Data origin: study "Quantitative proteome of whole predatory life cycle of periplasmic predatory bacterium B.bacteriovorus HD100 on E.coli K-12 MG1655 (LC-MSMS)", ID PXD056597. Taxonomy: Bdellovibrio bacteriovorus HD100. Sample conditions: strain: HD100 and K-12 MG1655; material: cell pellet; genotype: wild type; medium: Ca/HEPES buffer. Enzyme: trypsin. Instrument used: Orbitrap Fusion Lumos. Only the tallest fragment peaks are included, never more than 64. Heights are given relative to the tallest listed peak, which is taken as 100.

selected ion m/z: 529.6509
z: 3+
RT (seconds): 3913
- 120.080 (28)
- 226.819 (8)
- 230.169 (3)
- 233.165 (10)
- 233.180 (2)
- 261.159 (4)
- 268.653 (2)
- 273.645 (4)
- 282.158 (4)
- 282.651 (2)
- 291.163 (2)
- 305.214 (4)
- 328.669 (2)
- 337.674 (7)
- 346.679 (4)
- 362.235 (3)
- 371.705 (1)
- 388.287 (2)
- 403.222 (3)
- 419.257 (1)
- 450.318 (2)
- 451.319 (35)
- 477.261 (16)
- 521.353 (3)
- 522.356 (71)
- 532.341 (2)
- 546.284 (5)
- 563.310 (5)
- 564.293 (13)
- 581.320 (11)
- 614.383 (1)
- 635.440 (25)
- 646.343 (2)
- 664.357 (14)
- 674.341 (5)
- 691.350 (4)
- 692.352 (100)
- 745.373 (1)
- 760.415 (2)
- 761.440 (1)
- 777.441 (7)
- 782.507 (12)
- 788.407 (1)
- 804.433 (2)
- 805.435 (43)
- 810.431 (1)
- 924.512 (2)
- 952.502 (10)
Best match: (+304.21)-GDSQIFIAK(+304.21), firm, 99%
Chemical formula: C60[13C]14H121N13[15N]4O20
Theoretical neutral mass: 1585.9325 Da
Cleavages seen: 8 of 8
Protein match: Component of the Tol biopolymer transport system (Bd2053, Q6MLF8)
Taxon: Bdellovibrio bacteriovorus
Measured neutral mass: 1585.931 Da
Stretches of unproven order: none
Ions assigned: 120.08 = F immonium, 233.17 = int(IF-CO), 261.16 = int(IF), 305.21 = cleaved tag, 362.24 = b1, 451.32 = y1, 477.26 = b2, 522.36 = y2, 546.28 = b3-H2O, 564.29 = b3, 635.44 = y3, 664.36 = a4, 674.34 = b4-H2O, 692.35 = b4, 777.44 = a5, 782.51 = y4, 788.41 = b5-NH3, 805.44 = b5, 924.51 = a6, 952.50 = b6